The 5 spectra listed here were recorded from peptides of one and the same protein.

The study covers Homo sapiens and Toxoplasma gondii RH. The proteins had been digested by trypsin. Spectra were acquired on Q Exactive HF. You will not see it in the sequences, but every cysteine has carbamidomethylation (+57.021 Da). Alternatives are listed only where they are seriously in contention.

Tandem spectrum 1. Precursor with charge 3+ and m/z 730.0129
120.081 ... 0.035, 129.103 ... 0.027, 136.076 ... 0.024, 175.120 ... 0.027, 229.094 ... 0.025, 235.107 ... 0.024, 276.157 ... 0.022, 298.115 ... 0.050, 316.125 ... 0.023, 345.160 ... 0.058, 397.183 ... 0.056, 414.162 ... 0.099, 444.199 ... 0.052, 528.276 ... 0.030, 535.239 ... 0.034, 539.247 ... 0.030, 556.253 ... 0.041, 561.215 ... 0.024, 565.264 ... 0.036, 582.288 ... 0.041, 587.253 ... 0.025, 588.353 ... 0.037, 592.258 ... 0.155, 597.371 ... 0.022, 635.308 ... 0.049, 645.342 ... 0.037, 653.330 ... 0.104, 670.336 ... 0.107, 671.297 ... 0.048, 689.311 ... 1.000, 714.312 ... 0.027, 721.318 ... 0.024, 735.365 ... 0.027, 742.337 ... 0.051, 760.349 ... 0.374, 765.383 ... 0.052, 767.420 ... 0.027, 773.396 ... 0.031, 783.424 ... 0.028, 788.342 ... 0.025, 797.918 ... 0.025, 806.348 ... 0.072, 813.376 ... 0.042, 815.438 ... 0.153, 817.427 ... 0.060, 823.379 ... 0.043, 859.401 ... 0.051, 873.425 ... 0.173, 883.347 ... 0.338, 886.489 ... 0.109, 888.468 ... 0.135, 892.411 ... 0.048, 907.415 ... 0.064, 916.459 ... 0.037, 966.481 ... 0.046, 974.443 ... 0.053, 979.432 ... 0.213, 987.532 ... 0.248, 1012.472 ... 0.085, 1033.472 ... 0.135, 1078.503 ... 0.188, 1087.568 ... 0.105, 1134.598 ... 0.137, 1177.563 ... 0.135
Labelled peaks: {"276.16": "y2", "535.24": "y5", "592.26": "y6", "689.31": "y7", "345.16": "y7++", "760.35": "y8", "873.43": "y9", "1033.47": "y10", "229.09": "b2", "316.13": "b3", "528.28": "b5", "783.42": "b8", "129.10": "y1-H2O", "671.30": "y7-H2O", "742.34": "y8-H2O", "298.12": "b3-H2O", "397.18": "b4-H2O", "582.29": "b6-NH3", "653.33": "b7-NH3", "414.16": "internal PGGSD"}
Peptide: NNSVLAALEDQCLAPGGSDEK (99%)

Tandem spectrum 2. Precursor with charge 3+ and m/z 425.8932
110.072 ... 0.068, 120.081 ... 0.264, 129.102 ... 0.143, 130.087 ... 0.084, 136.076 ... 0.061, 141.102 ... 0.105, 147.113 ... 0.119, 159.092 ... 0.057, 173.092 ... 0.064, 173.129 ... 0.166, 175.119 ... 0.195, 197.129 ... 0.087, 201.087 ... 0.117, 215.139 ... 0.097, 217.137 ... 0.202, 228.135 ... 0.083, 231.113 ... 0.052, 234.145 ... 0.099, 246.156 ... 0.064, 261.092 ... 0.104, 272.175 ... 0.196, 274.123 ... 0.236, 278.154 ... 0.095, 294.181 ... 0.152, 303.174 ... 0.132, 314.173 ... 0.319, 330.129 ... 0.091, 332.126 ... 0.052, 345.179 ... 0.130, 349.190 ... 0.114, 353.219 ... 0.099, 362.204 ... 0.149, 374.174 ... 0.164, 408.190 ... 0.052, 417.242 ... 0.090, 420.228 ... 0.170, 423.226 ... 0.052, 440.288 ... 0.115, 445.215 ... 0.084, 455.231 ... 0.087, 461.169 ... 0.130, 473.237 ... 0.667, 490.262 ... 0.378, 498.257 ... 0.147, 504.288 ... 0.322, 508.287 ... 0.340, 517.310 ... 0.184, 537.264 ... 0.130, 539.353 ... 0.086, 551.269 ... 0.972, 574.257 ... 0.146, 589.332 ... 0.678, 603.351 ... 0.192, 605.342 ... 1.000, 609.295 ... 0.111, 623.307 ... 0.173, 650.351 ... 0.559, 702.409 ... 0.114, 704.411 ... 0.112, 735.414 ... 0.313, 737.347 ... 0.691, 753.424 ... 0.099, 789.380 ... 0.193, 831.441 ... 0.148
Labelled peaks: {"147.11": "y1", "234.15": "y2", "362.20": "y3", "490.26": "y4", "589.33": "y5", "702.41": "y6", "201.09": "b2", "314.17": "b3", "445.22": "b4", "574.26": "b5", "129.10": "y1-H2O", "130.09": "y1-NH3", "345.18": "y3-NH3", "473.24": "y4-NH3", "173.09": "a2", "374.17": "internal EIM"}
Peptide: AEIMEIVQQSK (99%)

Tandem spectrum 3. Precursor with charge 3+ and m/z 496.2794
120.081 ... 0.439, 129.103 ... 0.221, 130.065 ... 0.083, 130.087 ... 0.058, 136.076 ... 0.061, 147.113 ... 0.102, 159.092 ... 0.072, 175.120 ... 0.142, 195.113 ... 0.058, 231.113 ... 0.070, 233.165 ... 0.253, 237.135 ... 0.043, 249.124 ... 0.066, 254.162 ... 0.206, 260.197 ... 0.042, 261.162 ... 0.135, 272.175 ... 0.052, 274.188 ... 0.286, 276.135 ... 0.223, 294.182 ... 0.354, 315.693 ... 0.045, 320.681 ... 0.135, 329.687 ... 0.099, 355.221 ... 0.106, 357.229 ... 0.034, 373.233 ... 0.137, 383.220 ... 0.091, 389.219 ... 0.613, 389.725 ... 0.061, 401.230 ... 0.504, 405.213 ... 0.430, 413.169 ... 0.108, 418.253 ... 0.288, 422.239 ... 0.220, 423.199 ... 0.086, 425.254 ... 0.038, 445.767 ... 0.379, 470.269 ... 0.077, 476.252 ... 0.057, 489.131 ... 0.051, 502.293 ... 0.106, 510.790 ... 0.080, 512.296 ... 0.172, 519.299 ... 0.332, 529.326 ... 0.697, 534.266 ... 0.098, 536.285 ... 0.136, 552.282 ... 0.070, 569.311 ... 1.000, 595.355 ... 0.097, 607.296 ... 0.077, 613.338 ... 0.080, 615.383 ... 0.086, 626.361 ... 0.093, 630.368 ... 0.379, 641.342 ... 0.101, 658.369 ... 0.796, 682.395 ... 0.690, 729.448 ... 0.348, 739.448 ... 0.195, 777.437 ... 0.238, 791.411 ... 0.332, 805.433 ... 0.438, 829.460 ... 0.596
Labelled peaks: {"147.11": "y1", "294.18": "y2", "422.24": "y3", "569.31": "y4", "682.40": "y5", "829.46": "y6", "254.16": "b2", "401.23": "b3", "529.33": "b4", "658.37": "b5", "329.69": "b5++", "805.43": "b6", "129.10": "y1-H2O", "130.09": "y1-NH3", "405.21": "y3-NH3", "552.28": "y4-NH3", "237.14": "b2-NH3", "383.22": "b3-H2O", "512.30": "b4-NH3", "641.34": "b5-NH3", "320.68": "b5-H2O++", "373.23": "a3", "777.44": "a6", "233.17": "internal FL-CO", "261.16": "internal FL", "276.14": "internal FQ", "389.22": "internal LFQ", "536.29": "internal FLFQ", "120.08": "imm(F)"}
Peptide: RPFKEFLFQFK (99%)

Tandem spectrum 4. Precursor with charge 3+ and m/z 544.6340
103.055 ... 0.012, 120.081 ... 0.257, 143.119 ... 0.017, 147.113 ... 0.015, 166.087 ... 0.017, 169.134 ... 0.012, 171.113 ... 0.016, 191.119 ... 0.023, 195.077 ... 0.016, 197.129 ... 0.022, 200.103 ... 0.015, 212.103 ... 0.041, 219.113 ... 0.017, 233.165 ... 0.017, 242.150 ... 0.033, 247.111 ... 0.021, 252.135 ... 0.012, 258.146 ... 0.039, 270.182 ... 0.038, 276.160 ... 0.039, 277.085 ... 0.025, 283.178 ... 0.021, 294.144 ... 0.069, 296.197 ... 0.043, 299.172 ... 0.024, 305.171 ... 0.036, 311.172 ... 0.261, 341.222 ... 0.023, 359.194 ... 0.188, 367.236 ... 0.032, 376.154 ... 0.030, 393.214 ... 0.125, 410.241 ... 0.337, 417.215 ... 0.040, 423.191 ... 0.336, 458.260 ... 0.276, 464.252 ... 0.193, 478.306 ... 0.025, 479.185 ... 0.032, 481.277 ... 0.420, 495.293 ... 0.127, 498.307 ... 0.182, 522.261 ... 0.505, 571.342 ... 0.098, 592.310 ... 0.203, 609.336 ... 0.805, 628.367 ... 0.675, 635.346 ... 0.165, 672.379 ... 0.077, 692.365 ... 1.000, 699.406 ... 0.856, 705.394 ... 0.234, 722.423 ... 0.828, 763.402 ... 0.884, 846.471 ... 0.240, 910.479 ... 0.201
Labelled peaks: {"147.11": "y1", "423.19": "y3", "522.26": "y4", "635.35": "y5", "692.37": "y6", "763.40": "y7", "910.48": "y8", "212.10": "b2", "311.17": "b3", "410.24": "b4", "481.28": "b5", "609.34": "b6", "722.42": "b7", "258.15": "y2-H2O", "359.19": "y3-CH4SO", "458.26": "y4-CH4SO", "571.34": "y5-CH4SO", "628.37": "y6-CH4SO", "699.41": "y7-CH4SO", "846.47": "y8-CH4SO", "195.08": "b2-NH3", "294.14": "b3-NH3", "393.21": "b4-NH3", "464.25": "b5-NH3", "592.31": "b6-NH3", "705.39": "b7-NH3", "283.18": "a3", "143.12": "internal VA-CO", "169.13": "internal PV-CO", "171.11": "internal VA", "191.12": "internal FA-CO", "197.13": "internal PV", "200.10": "internal AQ", "219.11": "internal FA", "242.15": "internal QL", "247.11": "internal VM[Oxidation]", "270.18": "internal VVA", "277.09": "internal M[Oxidation]E", "296.20": "internal PVV", "299.17": "internal VAQ", "341.22": "internal AGIV", "367.24": "internal PVVA", "376.15": "internal VM[Oxidation]E", "417.22": "internal GIVM[Oxidation]", "495.29": "internal PVVAQ", "120.08": "imm(F)"}
Peptide: NPVVAQLFAGIVM[Oxidation]EK (99%)

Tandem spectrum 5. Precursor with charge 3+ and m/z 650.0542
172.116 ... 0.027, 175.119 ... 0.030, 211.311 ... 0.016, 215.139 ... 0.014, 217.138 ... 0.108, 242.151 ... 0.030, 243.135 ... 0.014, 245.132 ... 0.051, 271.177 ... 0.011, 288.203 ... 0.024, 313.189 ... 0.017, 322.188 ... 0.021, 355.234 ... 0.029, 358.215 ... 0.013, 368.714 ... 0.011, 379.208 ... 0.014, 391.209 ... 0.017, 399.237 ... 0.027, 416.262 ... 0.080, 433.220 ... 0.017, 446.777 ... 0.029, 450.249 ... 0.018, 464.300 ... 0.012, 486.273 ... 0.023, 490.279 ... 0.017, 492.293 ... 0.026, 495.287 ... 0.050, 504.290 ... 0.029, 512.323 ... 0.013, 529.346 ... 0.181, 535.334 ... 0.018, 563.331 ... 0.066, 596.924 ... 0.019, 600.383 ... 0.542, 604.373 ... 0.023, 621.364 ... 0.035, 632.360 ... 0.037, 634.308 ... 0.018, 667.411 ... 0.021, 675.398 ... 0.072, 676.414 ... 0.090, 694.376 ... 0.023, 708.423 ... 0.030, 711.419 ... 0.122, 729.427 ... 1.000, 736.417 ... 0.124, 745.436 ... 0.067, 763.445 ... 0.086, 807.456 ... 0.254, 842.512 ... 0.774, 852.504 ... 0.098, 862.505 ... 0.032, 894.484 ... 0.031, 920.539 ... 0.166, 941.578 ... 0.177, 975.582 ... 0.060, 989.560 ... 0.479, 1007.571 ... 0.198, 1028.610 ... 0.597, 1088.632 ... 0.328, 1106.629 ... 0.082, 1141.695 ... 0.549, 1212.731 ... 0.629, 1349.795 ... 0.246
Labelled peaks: {"175.12": "y1", "288.20": "y2", "416.26": "y3", "529.35": "y4", "600.38": "y5", "729.43": "y6", "842.51": "y7", "941.58": "y8", "1028.61": "y9", "1141.70": "y10", "1212.73": "y11", "1349.80": "y12", "675.40": "y12++", "245.13": "b2", "358.22": "b3", "486.27": "b4", "736.42": "b6", "368.71": "b6++", "807.46": "b7", "920.54": "b8", "1007.57": "b9", "504.29": "b9++", "271.18": "y2-NH3", "399.24": "y3-NH3", "512.32": "y4-NH3", "711.42": "y6-H2O", "989.56": "b9-H2O", "495.29": "b9-H2O++", "1088.63": "b10-H2O", "217.14": "a2", "708.42": "a6", "215.14": "internal LE-CO", "242.15": "internal IQ", "243.14": "internal LE", "313.19": "internal ALQ", "322.19": "internal LHA", "355.23": "internal LIQ", "379.21": "internal QLH", "450.25": "internal QLHA", "492.29": "internal IQLH"}
Peptide: MLIQLHALSVLEALQLR (99%)

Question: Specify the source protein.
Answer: Myosin-A (O00934, Toxoplasma gondii).

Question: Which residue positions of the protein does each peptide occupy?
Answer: NNSVLAALEDQCLAPGGSDEK (537-557), AEIMEIVQQSK (609-619), NPVVAQLFAGIVMEK (620-634), MLIQLHALSVLEALQLR (685-701), RPFKEFLFQFK (709-719).

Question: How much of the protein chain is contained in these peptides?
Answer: 75 of its 831 residues (9%).